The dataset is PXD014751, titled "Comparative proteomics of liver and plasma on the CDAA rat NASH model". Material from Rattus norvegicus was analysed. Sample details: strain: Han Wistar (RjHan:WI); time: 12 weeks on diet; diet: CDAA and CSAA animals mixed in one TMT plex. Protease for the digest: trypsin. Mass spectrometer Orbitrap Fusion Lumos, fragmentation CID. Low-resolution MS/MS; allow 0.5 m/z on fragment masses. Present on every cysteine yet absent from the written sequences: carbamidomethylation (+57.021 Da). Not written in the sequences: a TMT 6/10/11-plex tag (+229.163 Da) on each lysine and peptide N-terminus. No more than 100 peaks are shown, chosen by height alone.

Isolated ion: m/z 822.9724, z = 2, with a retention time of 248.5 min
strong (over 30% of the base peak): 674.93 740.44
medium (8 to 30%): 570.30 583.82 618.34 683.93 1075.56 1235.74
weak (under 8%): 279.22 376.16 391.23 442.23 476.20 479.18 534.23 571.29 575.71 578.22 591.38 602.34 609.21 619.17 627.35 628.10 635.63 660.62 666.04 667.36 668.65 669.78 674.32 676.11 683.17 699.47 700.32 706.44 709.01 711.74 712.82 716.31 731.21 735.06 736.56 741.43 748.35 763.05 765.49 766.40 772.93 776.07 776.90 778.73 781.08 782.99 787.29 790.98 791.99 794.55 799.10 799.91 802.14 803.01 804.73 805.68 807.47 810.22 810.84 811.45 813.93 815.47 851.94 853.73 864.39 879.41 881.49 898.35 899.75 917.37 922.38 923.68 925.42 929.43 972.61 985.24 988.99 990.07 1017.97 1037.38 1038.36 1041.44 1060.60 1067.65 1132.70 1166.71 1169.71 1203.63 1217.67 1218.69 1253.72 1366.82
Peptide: VLQPVDGEVSILF
P(correct): 0.90
Alternative assignments: none
Explained intensity: 13%
Backbone bonds with an ion: 6 of 12
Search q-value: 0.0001
Source protein: CD166 antigen (Alcam, O35112)
Location: 176-188
Organism: Rattus norvegicus
Neutral mass: 1643.930 Da
Stretches of unproven order: V1-Q3, P4-V5, D6-E8, L12-F13
Assigned peaks: 570.30 b3, 1235.74 b10-H2O, 1075.56 y10, 1366.82 b11, 1166.71 b9, 766.40 b5, 813.93 prec-H2O++, 1067.65 b8, 1253.72 b10, 571.29 b3 isotope